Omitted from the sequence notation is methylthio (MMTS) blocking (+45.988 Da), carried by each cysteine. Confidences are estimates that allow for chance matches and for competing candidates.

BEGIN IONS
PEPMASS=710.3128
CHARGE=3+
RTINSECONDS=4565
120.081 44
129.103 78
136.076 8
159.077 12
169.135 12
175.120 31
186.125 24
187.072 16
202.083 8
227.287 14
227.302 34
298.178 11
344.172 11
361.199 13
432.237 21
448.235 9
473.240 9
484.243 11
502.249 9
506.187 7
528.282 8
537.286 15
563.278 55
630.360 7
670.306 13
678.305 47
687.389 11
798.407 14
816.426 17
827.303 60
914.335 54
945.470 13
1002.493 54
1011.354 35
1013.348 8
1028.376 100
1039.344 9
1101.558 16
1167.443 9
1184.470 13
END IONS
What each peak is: y1 +R = 175.12, y2 +W = 361.20, y3 +A = 432.24, y4 +M = 563.28, y5 +D = 678.31, y6 +C = 827.30, y7 +S = 914.34, y8 +N = 1028.38, y10 +GV = 1184.47, b6 = 630.36, b7 +G = 687.39, b8 +E = 816.43, b9 +E = 945.47, b9²⁺ = 473.24, b10 +G = 1002.49, b11 +V = 1101.56, y2-NH3 = 344.17, y8-NH3 = 1011.35, y10-NH3 = 1167.44, int(TG) = 159.08, int(GK) = 186.13, int(GE) = 187.07, int(NS) = 202.08, int(PVT) = 298.18, int(PVTGE) = 484.24, imm. F = 120.08
Peptide matches:
1) FGKPVTGEEGVNSCDMAWR 99%
Elemental formula: C90H137N25O29S3
Calculated mass: 2127.9176 Da
Matched intensity: 75%
Backbone bonds with an ion: 13 of 18
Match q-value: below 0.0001
Order not fixed by the main ion series: F1-T6

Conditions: The sample under study is from Arabidopsis thaliana. Conditions of this sample: strain: Col-0; material: seedlings, 7-day-old; extract: streptavidin pull-down of biotinylated proteins, on-bead trypsin digest. The digest was prepared with trypsin. Spectra from Orbitrap Exploris 480, fragmentation method HCD.